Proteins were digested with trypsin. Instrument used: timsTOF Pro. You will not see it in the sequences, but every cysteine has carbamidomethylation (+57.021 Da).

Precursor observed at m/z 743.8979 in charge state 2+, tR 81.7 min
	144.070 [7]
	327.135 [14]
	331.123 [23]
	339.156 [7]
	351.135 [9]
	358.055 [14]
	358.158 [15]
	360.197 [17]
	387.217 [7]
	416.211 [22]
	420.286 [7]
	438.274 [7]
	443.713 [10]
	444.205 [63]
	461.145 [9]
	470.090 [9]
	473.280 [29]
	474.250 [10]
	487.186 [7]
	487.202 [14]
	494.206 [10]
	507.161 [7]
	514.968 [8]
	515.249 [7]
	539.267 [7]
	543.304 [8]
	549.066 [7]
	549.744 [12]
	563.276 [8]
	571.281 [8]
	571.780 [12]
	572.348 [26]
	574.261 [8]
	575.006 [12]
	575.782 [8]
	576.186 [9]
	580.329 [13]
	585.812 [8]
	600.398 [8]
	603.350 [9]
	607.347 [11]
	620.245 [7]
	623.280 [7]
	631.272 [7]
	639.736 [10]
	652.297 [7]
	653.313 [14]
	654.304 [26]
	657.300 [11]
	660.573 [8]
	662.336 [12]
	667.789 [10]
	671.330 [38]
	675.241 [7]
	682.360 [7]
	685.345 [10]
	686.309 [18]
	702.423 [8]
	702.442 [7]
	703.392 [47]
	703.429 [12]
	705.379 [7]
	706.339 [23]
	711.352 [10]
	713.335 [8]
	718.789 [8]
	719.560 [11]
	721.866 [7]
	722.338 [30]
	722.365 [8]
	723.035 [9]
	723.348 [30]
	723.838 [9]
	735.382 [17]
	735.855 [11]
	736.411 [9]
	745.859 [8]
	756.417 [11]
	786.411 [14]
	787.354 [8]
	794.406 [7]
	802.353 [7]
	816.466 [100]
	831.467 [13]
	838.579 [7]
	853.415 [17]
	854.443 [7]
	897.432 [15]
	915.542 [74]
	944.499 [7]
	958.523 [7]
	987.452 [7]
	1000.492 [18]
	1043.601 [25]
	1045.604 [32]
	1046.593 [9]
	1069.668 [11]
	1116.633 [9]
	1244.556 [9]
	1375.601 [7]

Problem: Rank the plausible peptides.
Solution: DTNIQVLMVLGAGR
How sure: 99%

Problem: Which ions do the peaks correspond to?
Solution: 331.123 [b3], 360.197 [y4], 416.211 [a4], 444.205 [b4], 473.280 [y5], 572.348 [y6], 653.313 [b6-H2O], 654.304 [b6-NH3], 671.330 [b6], 703.392 [y7], 735.382 [p-NH3++], 816.466 [y8], 897.432 [b8-H2O], 915.542 [y9], 1043.601 [y10]